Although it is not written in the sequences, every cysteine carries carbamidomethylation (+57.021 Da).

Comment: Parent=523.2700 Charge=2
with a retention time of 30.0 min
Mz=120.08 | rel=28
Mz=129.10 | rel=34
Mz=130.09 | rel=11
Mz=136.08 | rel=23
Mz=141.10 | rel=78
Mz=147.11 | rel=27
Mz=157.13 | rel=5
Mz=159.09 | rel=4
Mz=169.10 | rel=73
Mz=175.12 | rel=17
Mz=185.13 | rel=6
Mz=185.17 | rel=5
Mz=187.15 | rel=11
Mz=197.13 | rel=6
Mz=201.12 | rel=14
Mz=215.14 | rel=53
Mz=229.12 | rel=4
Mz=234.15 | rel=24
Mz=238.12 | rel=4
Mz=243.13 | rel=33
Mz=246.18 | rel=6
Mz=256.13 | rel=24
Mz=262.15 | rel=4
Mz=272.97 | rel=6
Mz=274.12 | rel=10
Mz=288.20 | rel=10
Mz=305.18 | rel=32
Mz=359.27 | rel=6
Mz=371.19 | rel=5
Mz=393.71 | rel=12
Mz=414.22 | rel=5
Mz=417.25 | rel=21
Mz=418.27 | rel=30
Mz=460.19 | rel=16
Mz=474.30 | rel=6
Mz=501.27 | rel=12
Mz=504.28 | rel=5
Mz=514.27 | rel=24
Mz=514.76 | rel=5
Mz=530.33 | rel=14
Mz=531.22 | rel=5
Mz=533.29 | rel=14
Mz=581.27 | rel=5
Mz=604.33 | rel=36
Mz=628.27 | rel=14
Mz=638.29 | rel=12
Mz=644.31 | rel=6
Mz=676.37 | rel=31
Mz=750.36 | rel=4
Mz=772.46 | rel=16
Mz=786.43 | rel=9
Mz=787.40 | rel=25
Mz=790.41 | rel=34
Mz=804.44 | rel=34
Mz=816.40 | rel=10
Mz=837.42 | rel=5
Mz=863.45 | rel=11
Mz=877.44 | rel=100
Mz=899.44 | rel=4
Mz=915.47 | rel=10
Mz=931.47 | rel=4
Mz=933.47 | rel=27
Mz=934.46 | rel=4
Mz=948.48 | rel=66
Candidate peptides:
  PASWADIASK (0.99)
Explained intensity: 58%
Bonds covered: 9 of 9
Protein match: YTH domain-containing family protein 2 (YTHDF2, Q9Y5A9)
Neutral mass: 1044.525 Da
Annotated peaks: 147.11 (y1 +K), 234.15 (y2 +S), 305.18 (y3 +A), 418.27 (y4 +I), 533.29 (y5 +D), 604.33 (y6 +A), 790.41 (y7 +W), 877.44 (y8 +S), 948.48 (y9 +A), 169.10 (b2 +PA), 256.13 (b3 +S), 628.27 (b6 +WAD), 129.10 (y1-H2O), 130.09 (y1-NH3), 238.12 (b3-H2O), 141.10 (a2), 514.27 (p-H2O++), 514.76 (p-NH3++), 157.13 (internal IA-CO), 185.13 (internal IA), 201.12 (internal DI-CO), 229.12 (internal DI), 274.12 (internal SW), 371.19 (internal ADIA), 460.19 (internal SWAD), 159.09 (imm. W)

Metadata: This sample is of Homo sapiens origin. Digestion was done with trypsin. Fragmentation = HCD.